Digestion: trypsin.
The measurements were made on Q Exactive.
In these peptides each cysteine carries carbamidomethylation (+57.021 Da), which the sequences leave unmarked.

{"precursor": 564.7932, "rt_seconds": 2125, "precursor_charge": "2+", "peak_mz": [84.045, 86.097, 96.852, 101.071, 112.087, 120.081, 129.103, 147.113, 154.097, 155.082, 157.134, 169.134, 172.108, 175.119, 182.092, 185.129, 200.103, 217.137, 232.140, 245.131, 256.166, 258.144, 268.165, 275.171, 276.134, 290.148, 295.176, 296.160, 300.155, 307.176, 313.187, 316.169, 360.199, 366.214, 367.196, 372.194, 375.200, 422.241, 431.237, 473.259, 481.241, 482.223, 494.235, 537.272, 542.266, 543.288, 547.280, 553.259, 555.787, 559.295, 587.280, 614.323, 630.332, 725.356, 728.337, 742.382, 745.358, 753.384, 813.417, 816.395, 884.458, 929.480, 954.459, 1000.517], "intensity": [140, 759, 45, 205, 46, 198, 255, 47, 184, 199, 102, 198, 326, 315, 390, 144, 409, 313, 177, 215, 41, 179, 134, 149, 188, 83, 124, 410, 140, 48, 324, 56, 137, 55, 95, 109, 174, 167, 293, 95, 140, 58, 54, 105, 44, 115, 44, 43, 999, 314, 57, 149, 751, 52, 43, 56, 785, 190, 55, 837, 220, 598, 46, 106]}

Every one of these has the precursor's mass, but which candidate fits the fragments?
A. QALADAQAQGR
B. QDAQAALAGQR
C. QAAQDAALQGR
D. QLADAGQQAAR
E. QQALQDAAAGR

Answer: A
b and y ion matches: 13 for A, 5 for B, 7 for C, 6 for D and 4 for E.

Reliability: very strong
Annotated peaks: Q-NH3 immonium 84.045 | L/I immonium 86.097 | a1 101.071 | R-NH3 immonium 112.087 | internal AL-CO 157.134 | a2 172.108 | y1 175.119 | b2-H2O 182.092 | internal AL 185.129 | b2 200.103 | y2 232.140 | internal ALA 256.166 | b3-H2O 295.176 | b3-NH3 296.160 | internal LAD 300.155 | b3 313.187 | y3 360.199 | b4-H2O 366.214 | b4-NH3 367.196 | y4 431.237 | b5-H2O 481.241 | b5-NH3 482.223 | y5-NH3 542.266 | b6-NH3 553.259 | p-H2O++ 555.787 | y5 559.295 | y6 630.332 | y7-NH3 728.337 | y7 745.358 | y8 816.395 | y9 929.480 | b10 954.459 | y10 1000.517